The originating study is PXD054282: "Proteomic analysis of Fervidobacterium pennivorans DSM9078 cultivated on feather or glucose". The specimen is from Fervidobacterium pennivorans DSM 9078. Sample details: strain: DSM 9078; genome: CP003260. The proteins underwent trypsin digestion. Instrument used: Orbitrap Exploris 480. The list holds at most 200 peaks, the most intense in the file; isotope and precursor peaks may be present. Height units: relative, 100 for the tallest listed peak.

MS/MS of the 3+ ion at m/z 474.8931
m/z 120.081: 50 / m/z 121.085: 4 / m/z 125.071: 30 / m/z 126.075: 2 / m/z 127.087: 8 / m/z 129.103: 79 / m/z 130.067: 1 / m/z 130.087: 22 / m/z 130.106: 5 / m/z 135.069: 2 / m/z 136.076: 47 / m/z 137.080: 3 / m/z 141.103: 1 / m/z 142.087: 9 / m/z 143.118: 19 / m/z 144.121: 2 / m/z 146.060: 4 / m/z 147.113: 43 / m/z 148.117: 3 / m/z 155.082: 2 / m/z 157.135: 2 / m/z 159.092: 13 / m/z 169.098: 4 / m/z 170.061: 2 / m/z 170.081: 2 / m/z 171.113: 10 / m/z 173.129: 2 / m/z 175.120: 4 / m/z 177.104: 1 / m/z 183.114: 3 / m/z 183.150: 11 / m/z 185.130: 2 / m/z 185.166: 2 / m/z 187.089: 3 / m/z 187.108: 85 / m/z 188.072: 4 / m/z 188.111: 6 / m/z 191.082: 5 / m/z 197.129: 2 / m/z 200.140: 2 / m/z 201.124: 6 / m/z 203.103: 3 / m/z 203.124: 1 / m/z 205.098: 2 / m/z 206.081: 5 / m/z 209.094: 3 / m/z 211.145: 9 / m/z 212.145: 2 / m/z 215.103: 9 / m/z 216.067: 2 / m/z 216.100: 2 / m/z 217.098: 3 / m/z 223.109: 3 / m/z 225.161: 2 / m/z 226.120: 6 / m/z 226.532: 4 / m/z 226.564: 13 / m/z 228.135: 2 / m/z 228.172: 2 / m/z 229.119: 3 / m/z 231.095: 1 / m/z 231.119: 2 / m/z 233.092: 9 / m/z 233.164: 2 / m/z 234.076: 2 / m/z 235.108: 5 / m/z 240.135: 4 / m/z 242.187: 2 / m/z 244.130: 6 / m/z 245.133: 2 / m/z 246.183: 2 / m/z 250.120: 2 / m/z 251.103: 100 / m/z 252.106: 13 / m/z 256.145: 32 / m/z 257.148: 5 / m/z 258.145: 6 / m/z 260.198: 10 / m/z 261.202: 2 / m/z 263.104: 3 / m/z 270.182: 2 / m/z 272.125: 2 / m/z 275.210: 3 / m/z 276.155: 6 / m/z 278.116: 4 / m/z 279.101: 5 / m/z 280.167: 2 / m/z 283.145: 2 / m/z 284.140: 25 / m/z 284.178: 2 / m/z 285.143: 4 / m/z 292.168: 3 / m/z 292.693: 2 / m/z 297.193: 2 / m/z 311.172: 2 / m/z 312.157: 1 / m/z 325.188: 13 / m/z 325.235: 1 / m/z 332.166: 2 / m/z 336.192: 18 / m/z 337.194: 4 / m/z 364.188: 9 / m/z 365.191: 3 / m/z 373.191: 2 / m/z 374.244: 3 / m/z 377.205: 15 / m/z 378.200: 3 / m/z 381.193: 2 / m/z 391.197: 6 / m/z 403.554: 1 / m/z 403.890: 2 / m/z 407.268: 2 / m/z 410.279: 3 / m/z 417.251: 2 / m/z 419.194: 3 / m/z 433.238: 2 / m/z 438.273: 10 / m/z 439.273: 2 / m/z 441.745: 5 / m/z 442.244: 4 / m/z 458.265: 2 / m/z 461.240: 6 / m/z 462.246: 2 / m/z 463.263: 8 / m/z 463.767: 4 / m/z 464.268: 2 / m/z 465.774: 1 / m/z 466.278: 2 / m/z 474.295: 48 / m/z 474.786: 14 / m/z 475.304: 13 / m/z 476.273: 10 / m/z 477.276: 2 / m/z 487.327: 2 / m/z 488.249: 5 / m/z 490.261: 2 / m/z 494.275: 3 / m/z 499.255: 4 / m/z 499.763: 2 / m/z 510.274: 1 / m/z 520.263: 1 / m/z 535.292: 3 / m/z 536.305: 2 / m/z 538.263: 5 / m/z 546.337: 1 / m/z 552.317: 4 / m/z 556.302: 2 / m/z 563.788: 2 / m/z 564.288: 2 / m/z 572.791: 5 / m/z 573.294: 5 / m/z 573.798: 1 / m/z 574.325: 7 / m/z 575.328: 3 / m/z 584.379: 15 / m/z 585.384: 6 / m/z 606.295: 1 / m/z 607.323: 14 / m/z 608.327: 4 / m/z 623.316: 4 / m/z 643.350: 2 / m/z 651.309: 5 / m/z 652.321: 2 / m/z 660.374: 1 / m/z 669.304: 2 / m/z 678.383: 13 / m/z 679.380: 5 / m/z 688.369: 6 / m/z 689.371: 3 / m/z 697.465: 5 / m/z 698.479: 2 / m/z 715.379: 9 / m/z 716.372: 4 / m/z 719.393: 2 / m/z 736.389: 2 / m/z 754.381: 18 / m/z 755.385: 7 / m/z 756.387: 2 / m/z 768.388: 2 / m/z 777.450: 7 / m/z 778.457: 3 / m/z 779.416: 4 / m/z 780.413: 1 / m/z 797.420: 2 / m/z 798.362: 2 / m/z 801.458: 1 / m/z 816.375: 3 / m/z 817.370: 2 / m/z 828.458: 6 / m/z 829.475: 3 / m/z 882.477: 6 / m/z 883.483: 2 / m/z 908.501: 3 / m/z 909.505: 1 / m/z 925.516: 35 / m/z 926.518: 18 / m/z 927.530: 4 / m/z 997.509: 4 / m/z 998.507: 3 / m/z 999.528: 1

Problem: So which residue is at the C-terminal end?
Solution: That is lysine (K).

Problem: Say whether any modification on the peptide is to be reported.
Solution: No.

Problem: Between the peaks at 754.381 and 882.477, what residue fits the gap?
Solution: A residue mass of 128.095, that of lysine (K), matches the observed gap of 128.096.

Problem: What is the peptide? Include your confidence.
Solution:
1. DYFDKFMVTEK (99%)

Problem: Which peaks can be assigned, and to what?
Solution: y1 at 147.113, y2 at 276.155, y3 at 377.205, y5 at 607.323, y6 at 754.381, y7 at 882.477, y7++ at 441.745, y8 at 997.509, y8++ at 499.255, y9++ at 572.791, b2 at 279.101, y1-H2O at 129.103, y1-NH3 at 130.087, y2-H2O at 258.145, y2-NH3++ at 130.067, y4-H2O at 458.265, y7-NH3++ at 433.238, y9-H2O++ at 563.788, y9-NH3++ at 564.288, b6-H2O at 798.362, a2 at 251.103, internal MVT at 332.166, internal FDK at 391.197, imm F at 120.081, imm Y at 136.076, imm F 13C at 121.085, y1-H2O 13C at 130.106, imm Y 13C at 137.080, y1 13C at 148.117, a2 13C at 252.106, y7++ 13C at 442.244, y9++ 13C at 573.294, y9++ 13C2 at 573.798, y5 13C at 608.327, y6 13C at 755.385, y6 13C2 at 756.387, y7 13C at 883.483, y8 13C at 998.507
Looks chimeric with: DVPWPLYNYKK, 3+, precursor 474.92. Ions: b2 at 215.103, y2 at 275.210, b3 at 312.157, y3 at 438.273, y4 at 552.317, y5 at 715.379, y7 at 925.516